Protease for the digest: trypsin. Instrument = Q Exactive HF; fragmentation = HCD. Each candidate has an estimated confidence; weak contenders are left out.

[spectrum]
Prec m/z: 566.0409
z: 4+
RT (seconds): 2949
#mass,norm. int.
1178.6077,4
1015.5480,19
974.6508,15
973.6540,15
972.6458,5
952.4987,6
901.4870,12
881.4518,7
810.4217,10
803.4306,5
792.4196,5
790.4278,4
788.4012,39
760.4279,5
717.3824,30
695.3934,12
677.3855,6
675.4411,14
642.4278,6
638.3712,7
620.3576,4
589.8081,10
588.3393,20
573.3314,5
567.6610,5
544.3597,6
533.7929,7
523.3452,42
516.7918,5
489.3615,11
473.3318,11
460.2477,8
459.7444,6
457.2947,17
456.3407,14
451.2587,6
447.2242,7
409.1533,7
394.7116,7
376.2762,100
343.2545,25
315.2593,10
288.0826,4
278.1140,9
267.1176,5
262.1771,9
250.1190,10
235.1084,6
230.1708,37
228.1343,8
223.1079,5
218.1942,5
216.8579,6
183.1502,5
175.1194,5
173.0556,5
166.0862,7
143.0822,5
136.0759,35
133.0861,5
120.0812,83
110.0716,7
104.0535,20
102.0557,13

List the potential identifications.
[+229.1629]-LNMEAINYMAADGDFK[+229.1629]
Conf.: 99%

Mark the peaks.
102.0557 → immonium E
104.0535 → immonium M
120.0812 → immonium F
136.0759 → immonium Y
143.0822 → int. AA
173.0556 → int. DG
228.1343 → int. IN
230.1708 → cleaved tag
250.1190 → int. NY-CO
262.1771 → y2(2+)
278.1140 → int. NY
288.0826 → int. DGD
315.2593 → a1
343.2545 → b1
376.2762 → y1
409.1533 → int. NYM
457.2947 → b2
523.3452 → y2
588.3393 → b3
620.3576 → y3-H2O
638.3712 → y3
677.3855 → y4-H2O
695.3934 → y4
717.3824 → b4
810.4217 → y5
881.4518 → y6
952.4987 → y7
1015.5480 → b7
1178.6077 → b8